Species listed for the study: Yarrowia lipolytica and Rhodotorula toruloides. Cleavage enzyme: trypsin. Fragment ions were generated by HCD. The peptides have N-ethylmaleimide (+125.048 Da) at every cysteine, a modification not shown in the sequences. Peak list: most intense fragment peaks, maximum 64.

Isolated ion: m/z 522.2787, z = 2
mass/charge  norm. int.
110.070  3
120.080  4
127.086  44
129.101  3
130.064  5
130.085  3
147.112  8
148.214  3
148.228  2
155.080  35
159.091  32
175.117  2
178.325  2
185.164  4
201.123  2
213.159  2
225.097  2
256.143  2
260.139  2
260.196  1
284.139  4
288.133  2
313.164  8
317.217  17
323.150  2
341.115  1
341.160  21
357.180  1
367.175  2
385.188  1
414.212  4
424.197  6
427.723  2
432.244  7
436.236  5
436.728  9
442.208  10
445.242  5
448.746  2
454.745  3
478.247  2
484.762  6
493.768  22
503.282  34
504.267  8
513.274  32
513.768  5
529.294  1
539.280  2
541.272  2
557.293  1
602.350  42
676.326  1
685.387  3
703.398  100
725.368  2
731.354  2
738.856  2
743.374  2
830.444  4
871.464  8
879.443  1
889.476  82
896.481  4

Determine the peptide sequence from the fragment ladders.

The precursor appears at m/z 522.2787 with charge 2+; its neutral mass is 1042.543 Da.

y ladder as read from the C-terminus, with water plus a proton (19.018) as the base:
y1 147.112: +128.094 = K
y2 260.196: +113.084 = L/I
y3 317.217: +57.021 = G
y4 432.244: +115.027 = D
y5 503.282: +71.038 = A
y6 602.350: +99.068 = V
y7 703.398: +101.048 = T
y8 889.476: +186.078 = W
What remains between the final y ion and the whole peptide (MH+)? 154.07 = tentatively G + P, order unknown

b series, reading in from the N-terminus, initial value a proton (1.007):
b2 155.080: +154.073 = tentatively G + P, order unknown
b3 341.160: +186.080 = W
b4 442.208: +101.048 = T
b5 541.272: +99.064 = V

These singly charged ions give only part of the sequence: <gap 154.073>WTVADGLK. Read L as L or I.

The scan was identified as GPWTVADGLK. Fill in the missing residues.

154.073 = GP (calculated 154.074)
Calculated mass 1042.545 Da; observed 1042.543 Da.

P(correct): 99%
Fragment annotation:
703.40 → y7
889.48 → y8
127.09 → a2
602.35 → y6
155.08 → b2
503.28 → y5
513.27 → p-H2O^2
159.09 → imm. W
493.77 → y9^2
341.16 → b3
317.22 → y3
442.21 → b4
436.73 → y8-NH3^2
147.11 → y1
313.16 → a3
871.46 → y8-H2O
432.24 → y4
484.76 → y9-H2O^2
424.20 → b4-H2O
445.24 → y8^2
436.24 → y8-H2O^2
513.77 → p-NH3^2
284.14 → int. PW
414.21 → a4
129.10 → y1-H2O
130.09 → y1-NH3
685.39 → y7-H2O
323.15 → b3-H2O
541.27 → b5
288.13 → int. WT
256.14 → int. PW-CO
367.18 → int. PWT-H2O
201.12 → int. TV
260.14 → int. WT-CO
260.20 → y2
385.19 → int. PWT